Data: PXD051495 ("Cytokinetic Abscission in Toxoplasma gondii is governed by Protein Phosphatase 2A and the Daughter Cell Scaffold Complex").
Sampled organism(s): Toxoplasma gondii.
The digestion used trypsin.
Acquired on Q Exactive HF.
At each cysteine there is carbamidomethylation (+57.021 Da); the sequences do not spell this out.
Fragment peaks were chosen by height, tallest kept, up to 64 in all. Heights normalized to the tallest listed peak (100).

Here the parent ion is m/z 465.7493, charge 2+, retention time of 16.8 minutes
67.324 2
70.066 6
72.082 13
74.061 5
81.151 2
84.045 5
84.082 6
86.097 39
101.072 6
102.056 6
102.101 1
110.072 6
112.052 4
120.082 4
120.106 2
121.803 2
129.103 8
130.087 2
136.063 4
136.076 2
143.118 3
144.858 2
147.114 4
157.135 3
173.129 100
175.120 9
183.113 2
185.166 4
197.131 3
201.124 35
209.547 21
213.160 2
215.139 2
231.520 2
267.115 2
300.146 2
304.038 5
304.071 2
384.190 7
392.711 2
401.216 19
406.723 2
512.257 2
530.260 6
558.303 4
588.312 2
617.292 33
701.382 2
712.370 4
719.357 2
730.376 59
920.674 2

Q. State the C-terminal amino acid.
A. Arginine, written R.

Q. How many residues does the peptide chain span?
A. A total of 8 residues.

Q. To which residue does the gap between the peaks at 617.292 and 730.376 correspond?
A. Peak-to-peak difference 113.084; matches leucine or isoleucine (L/I), residue mass 113.084.

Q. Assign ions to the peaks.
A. y1 +R 175.12, y3 +PE 401.22, y4 +E 530.26, y5 +S 617.29, y6 +L 730.38, b2 +TV 201.12, y3-NH3 384.19, y5-H2O²⁺ 300.15, y6-H2O 712.37, b2-H2O 183.11, a1 74.06, a2 173.13, internal VL-CO 185.17, internal VL 213.16, imm. P 70.07, imm. V 72.08, imm. E-H2O 84.05, imm. L/I 86.10, imm. E 102.06

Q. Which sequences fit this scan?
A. TVLSEPER
Assignment confidence: very strong
Runners-up: none

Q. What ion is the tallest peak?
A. The ion a2 accounts for m/z 173.129: the first 2 residues (TV), charge 1+, minus CO.